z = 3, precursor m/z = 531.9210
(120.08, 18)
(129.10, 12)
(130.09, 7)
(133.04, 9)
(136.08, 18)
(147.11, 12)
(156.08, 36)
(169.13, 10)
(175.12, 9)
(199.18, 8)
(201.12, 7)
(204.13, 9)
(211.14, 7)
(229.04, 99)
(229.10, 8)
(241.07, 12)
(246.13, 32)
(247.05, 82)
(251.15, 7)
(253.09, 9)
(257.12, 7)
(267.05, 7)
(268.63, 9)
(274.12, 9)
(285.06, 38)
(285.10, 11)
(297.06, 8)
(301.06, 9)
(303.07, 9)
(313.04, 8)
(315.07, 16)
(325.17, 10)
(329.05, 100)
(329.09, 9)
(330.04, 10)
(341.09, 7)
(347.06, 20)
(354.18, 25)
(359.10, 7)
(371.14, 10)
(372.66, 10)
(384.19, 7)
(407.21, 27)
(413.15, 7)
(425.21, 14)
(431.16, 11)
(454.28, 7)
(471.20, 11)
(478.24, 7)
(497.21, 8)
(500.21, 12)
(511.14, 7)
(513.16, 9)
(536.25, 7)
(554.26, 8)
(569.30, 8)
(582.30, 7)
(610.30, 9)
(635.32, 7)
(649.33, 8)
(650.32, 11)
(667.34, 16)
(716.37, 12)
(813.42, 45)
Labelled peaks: y1 156.08; a2 246.13; y3 354.18; Imm-F 120.08; y4 425.21; y6 650.32; b6++ 372.66; b2 274.12; a1 133.04; y5-NH3++ 268.63; y2 257.12; y5-NH3 536.25
Putative peptide: C[Carbamidomethyl]LAFHDISPQAPTH
Certainty: confident
Mods: carbamidomethylation on C1; Molecular formula: C70H104N20O21S; Monoisotopic mass: 1592.7406 Da; Bond coverage: 7 of 13; Source protein: Adenosine 5'-monophosphoramidase HINT1 (HINT1, P49773); Species: Homo sapiens; Measured neutral mass: 1592.741 Da; Specificity: one end was not made by the enzyme; Order not shown by the fragments: C1-L2, A3-D6, I7-S8, P9-Q10

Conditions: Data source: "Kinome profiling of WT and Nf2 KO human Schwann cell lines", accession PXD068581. The sample was obtained from Homo sapiens. Cell lysates (1 mg protein) enriched on multiplexed kinase inhibitor beads (MIB), eluted, reduced, alkylated, trypsin digested, desalted; nanoLC C18 120-min gradient, Orbitrap data-dependent HCD MS/MS. Sample conditions: strain: hTERT ipn02.3 2lambda Schwann cell line; material: cultured Schwann cells; genotype: NF2 knockout; clone: NF2 knockout clone 3; medium: DMEM with 10% fetal bovine serum; extract: multiplexed kinase inhibitor bead (MIB) enrichment. The sample was digested using trypsin. Which instrument and fragmentation? Q Exactive HF and HCD.